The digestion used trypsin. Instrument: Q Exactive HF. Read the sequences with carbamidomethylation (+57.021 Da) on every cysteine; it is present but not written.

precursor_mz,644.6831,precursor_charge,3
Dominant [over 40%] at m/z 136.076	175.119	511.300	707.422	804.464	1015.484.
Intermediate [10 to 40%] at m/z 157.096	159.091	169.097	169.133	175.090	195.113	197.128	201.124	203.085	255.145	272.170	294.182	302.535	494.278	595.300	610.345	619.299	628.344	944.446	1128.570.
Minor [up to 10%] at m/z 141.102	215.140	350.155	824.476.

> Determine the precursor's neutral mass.
Using (m/z − 1.00728) × 3, the mass is 1931.027 Da.

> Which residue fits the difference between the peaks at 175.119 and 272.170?
A residue mass of 97.053, that of proline (P), matches the observed gap of 97.051.

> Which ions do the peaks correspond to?
- 141.10: int. AP-28
- 169.10: int. AP
- 169.13: int. PV-28
- 175.09: a2
- 175.12: y1
- 195.11: int. PP
- 197.13: int. PV
- 203.09: b2
- 255.15: y2-17
- 272.17: y2
- 294.18: int. PPV
- 350.16: b3
- 494.28: y5-17
- 511.30: y5
- 595.30: int. PFHAAA
- 707.42: y7
- 944.45: b9
- 1015.48: b10
- 1128.57: b11

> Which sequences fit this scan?
#1 AMFAPFHAAALPPVPAAPR (confidence 0.99)

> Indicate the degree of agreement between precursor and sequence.
The calculated m/z comes out at 644.6819, for an error of +1.8 ppm.

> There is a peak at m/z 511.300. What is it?
m/z 511.300 is identified as y5, representing the last 5 residues (PAAPR), charge 1+.

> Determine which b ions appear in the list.
b2, b3, b9, b10 and b11.

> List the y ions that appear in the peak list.
y1, y2, y5 and y7.